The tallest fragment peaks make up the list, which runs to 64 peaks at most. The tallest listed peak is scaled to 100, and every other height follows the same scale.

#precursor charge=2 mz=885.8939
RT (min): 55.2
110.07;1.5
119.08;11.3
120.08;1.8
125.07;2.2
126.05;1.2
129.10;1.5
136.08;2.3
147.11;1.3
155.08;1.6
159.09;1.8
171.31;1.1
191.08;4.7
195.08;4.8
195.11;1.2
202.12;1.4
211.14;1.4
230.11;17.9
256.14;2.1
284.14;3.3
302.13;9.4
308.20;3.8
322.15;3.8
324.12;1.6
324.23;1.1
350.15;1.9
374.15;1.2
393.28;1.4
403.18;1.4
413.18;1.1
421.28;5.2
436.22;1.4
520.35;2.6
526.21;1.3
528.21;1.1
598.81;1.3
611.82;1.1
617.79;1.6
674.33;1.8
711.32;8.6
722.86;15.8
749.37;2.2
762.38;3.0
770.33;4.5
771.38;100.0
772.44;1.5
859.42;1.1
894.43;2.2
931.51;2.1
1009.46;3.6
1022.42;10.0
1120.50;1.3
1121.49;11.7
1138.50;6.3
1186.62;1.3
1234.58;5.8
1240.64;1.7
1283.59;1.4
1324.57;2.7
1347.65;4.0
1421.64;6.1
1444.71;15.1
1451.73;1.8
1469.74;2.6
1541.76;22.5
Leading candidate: YWPWEDGTNSVSMAK (prob. 99%)
PTMs: none
Formula: C80H111N19O25S
Monoisotopic mass: 1769.7719 Da
Mass error: +0.7 ppm
Explained intensity: 13%
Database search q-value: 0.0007
Order not shown by the fragments: Y1-W2, G7-V11, S12-A14
What each peak is: 147.11: y1, 436.22: y4, 894.43: y9, 1009.46: y10, 1138.50: y11, 1324.57: y12, 1421.64: y13, 711.32: y13++, 350.15: b2, 129.10: y1-H2O, 1120.50: y11-H2O, 322.15: a2, 136.08: immonium Y, 159.09: immonium W

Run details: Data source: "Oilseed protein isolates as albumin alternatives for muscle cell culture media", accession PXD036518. Conditions of this sample: organism: Brassica napus; material: rapeseed protein isolate; extract: alkaline extraction, acid precipitation, soluble at pH 7.2, ultrafiltration 3 kDa. The sample was digested using trypsin. Acquired on Orbitrap Exploris 480 with HCD.